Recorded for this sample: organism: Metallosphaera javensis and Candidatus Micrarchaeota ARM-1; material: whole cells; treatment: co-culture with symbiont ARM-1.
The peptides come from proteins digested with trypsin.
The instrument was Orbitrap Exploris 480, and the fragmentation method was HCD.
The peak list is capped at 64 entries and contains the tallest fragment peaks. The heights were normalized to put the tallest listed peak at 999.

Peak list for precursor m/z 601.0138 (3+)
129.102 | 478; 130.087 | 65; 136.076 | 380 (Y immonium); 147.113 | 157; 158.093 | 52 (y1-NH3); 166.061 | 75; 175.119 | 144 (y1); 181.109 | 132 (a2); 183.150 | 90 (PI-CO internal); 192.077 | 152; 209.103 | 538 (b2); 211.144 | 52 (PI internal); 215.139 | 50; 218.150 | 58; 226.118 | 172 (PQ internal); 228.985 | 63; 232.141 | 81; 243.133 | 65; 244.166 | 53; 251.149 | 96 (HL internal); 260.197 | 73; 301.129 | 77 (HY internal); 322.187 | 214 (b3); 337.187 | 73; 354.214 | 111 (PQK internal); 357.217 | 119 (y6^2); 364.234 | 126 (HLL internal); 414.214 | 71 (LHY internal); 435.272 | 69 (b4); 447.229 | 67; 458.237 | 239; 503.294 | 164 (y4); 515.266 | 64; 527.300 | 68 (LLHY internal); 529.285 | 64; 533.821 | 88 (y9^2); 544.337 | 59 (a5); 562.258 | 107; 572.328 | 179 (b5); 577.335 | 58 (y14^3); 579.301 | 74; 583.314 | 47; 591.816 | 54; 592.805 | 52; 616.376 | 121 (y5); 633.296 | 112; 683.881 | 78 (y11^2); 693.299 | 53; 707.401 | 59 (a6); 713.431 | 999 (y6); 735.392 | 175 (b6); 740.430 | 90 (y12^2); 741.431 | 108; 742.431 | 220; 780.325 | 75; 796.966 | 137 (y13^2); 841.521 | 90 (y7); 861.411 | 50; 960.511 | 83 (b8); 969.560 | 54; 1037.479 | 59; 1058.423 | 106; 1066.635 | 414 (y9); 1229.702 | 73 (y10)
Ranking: {"AHLLHYPQKPIVQTR": "near certain"}
Mods: none
Theoretical neutral mass: 1800.0159 Da
Precursor error: +2.1 ppm
Bonds covered: 11 of 14